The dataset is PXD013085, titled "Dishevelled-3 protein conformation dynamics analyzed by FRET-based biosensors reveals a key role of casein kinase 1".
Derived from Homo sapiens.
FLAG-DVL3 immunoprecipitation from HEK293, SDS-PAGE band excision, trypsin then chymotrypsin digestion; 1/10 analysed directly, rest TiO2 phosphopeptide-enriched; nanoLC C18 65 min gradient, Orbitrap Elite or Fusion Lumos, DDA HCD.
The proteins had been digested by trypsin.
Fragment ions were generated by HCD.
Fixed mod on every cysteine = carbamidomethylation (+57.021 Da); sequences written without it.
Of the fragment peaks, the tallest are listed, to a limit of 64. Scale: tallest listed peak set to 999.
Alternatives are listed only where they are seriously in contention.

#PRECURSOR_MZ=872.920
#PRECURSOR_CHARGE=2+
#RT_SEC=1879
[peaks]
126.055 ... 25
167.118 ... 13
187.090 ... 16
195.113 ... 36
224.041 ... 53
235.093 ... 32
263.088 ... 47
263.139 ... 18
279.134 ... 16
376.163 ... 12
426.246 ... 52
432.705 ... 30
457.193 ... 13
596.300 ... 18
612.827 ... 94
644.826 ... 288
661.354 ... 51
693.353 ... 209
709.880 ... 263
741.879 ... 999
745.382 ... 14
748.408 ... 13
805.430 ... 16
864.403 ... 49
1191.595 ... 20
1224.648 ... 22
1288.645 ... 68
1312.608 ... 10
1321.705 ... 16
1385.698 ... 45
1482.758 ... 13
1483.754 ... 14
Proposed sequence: MMPPPPAAM[+15.9949]GPPGAPPGR
Probability: 90%
PTMs: oxidation on M9 | Elemental formula: C76H121N21O20S3 | Theoretical neutral mass: 1743.8259 Da | Backbone bonds with an ion: 7 of 17 | Protein: Segment polarity protein dishevelled homolog DVL-3 (DVL3, Q92997) | Position in protein: 668-685 | Species: Homo sapiens | Peptide ends: one end was not made by the enzyme | Residues whose order the peaks leave open: P6-M9, P11-A14, P15-R18
Annotated peaks: 167.118 internal-PP-28, 195.113 internal-PP, 235.093 a2, 263.088 b2, 426.246 y4, 457.193 b4, 596.300 y13^2, 612.827 y14-64^2, 644.826 y14^2, 661.354 y15-64^2, 693.353 y15^2, 709.880 y16-64^2, 741.879 y16^2, 748.408 y8, 805.430 y9, 864.403 p-17^2, 1191.595 y13, 1224.648 y14-64, 1288.645 y14, 1321.705 y15-64, 1385.698 y15, 1482.758 y16, 1483.754 y16 13C